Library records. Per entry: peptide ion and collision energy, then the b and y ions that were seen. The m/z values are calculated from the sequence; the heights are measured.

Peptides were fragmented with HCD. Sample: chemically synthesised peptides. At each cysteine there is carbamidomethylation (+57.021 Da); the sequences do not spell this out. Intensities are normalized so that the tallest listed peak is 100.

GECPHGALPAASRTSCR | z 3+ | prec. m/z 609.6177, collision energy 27
175.1190 5 y1
187.0713 6 b2
347.1020 18 b3
503.2484 10 y9(2+)
559.7904 8 y10(2+)
581.2137 5 b5
595.3090 8 y11(2+)
623.8197 58 y12(2+)
638.2351 2 b6
692.3491 26 y13(2+)
709.2722 3 b7
740.8755 100 y14(2+)
820.8909 9 y15(2+)
822.3563 5 b8
826.8670 2 b16(2+)

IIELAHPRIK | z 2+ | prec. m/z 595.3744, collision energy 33
147.1128 11 y1
227.1754 49 b2
260.1969 3 y2
325.7085 9 y5(2+)
356.2180 48 b3
361.2270 5 y6(2+)
416.2980 4 y3
417.7690 18 y7(2+)
465.7796 6 b8(2+)
469.3021 10 b4
482.2903 40 y8(2+)
513.3508 89 y4
522.3217 7 b9(2+)
538.8324 36 y9(2+)
540.3392 6 b5
650.4097 62 y5
677.3981 12 b6
721.4468 55 y6
774.4509 1 b7
834.5308 38 y7
930.5519 2 b8
963.5734 100 y8
1076.6575 9 y9

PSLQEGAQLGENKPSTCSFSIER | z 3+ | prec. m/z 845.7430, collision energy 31
175.1190 13 y1
185.0921 37 b2
298.1761 15 b3
304.1616 4 y2
326.1767 1 y5(2+)
417.2456 2 y3
426.2347 23 b4
504.2776 6 y4
555.2773 15 b5
592.2742 16 y10(2+)
612.2988 2 b6
651.3461 4 y5
656.3217 8 y11(2+)
683.3359 7 b7
713.3432 5 y12(2+)
725.3702 1 b14(2+)
738.3781 8 y6
777.8645 2 y13(2+)
806.3752 18 y14(2+)
811.3945 11 b8
862.9172 13 y15(2+)
898.4088 8 y7
924.4785 7 b9
926.9465 9 y16(2+)
962.4651 5 y17(2+)
981.5000 2 b10
990.9758 34 y18(2+)
999.4564 8 y8
1055.4971 30 y19(2+)
1086.4884 10 y9
1110.5426 7 b11
1119.5264 13 y20(2+)
1176.0685 11 y21(2+)
1183.5413 100 y10
1219.5845 12 y22(2+)
1224.5854 4 b12
1311.6361 5 y11
1352.6804 1 b13
1425.6791 5 y12
1554.7217 2 y13
1611.7432 6 y14
1724.8273 1 y15

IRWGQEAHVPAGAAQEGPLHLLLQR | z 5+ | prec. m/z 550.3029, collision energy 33
175.1190 15 y1
270.1924 2 b2
303.1775 12 y2
330.5467 2 y8(3+)
349.5538 3 y9(3+)
359.8578 2 b9(3+)
385.7008 1 b6(2+)
390.2480 37 y6(2+)
392.2087 2 b10(3+)
415.8878 2 b11(3+)
416.2616 28 y3
421.2194 2 b7(2+)
435.2542 2 y11(3+)
446.7900 6 y7(2+)
489.7488 90 b8(2+)
495.3164 23 y8(2+)
523.8271 87 y9(2+)
529.3456 43 y4
539.2831 98 b9(2+)
587.8094 5 b10(2+)
588.3484 56 y10(2+)
623.3280 17 b11(2+)
636.3585 2 y18(3+)
641.3518 2 b5
642.4297 55 y5
651.8387 95 b12(2+)
687.3573 100 b13(2+)
722.8759 29 b14(2+)
740.3871 2 b21(3+)
770.3944 7 b6
779.4886 34 y6
786.9052 6 b15(2+)
841.4315 17 b7
892.5727 7 y7
978.4904 13 b8
989.6255 3 y8
1046.6470 5 y9
1077.5588 55 b9

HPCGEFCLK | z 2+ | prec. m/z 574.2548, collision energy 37
147.1128 47 y1
235.1190 100 b2
260.1969 26 y2
364.6447 1 b6(2+)
395.1496 3 b3
420.2275 33 y3
452.1711 3 b4
457.1989 4 y7(2+)
505.7253 29 y8(2+)
567.2960 32 y4
581.2137 27 b5
696.3385 6 y5
728.2820 25 b6
753.3600 47 y6
888.3127 11 b7
913.3906 61 y7
1001.3968 3 b8
1010.4434 54 y8